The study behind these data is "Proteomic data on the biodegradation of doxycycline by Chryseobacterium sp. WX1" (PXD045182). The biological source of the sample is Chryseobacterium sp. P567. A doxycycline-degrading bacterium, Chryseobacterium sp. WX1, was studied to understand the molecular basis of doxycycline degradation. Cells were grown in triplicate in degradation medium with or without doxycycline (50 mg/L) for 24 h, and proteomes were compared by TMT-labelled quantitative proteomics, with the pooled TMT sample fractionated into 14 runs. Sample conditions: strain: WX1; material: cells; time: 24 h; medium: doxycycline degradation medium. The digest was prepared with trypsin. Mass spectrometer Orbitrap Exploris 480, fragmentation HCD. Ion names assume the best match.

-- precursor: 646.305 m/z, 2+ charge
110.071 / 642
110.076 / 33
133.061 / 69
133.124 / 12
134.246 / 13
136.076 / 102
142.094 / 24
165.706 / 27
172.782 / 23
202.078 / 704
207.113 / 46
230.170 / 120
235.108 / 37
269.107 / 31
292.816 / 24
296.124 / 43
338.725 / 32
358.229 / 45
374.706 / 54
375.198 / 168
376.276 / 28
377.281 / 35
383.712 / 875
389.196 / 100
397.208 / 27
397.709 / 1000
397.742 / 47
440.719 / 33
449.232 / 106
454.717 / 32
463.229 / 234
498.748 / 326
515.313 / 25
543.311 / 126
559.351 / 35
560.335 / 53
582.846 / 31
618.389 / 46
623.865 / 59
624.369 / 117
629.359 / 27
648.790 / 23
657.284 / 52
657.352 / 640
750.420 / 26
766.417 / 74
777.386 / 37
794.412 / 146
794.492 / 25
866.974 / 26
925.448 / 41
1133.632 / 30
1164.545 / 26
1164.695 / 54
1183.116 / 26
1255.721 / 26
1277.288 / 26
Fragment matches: 133.06 is y1 | 296.12 is y2 | 358.23 is b1 | 543.31 is b3 | 657.35 is b4 | 794.41 is b5 | 397.71 is b5^2+ | 925.45 is b6 | 463.23 is b6^2+ | 498.75 is b7^2+ | 777.39 is b5-NH3 | 389.20 is b5-NH3^2+ | 454.72 is b6-NH3^2+ | 515.31 is a3 | 629.36 is a4 | 766.42 is a5 | 207.11 is internal AY-CO | 235.11 is internal AY | 269.11 is internal HM | 110.07 is imm. H | 136.08 is imm. Y | 230.17 is whole tag
Candidate: [TMT6plex]-QGQNHMAYN
Reliability: 0.99
Modifications: a TMT 6/10/11-plex tag on the N-terminus
Molecular formula: C51[13C]4H83N16[15N]O17S
Explained intensity: 57%
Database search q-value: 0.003
Cleavage: one end was not made by the enzyme